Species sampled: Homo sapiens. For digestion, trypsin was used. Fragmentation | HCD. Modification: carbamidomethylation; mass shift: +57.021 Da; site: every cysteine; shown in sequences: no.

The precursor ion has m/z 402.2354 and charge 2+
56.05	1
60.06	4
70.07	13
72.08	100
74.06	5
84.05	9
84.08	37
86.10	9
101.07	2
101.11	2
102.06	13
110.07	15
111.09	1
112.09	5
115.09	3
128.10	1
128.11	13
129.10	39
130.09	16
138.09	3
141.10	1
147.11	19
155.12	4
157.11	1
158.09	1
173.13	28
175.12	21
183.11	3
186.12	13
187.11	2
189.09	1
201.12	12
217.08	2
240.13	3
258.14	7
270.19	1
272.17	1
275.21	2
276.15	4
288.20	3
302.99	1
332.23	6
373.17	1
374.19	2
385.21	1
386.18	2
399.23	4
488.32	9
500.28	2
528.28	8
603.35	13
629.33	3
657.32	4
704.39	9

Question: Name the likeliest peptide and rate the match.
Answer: VTN(deam)GVGKK (0.99)

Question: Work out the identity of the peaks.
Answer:
147.11  y(1)
275.21  y(2)
332.23  y(3)
488.32  y(5)
603.35  y(6)
704.39  y(7)
201.12  b(2)
373.17  b(4)
129.10  y(1)-H2O
130.09  y(1)-NH3
183.11  b(2)-H2O
173.13  a(2)
186.12  internal-GK
189.09  internal-TN(deam)-CO
217.08  internal-TN(deam)
72.08  imm. V
74.06  imm. T
84.08  imm. K-NH3
101.11  imm. K

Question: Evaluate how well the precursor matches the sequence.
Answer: Theoretical m/z 402.2347; mass error +1.7 ppm.

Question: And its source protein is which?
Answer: Phosphatidylserine synthase 1 (PTDSS1, P48651), residues 466 to 473.

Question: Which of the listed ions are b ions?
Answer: b2 and b4.

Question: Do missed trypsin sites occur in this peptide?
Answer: Yes; the enzyme missed 1, after K7.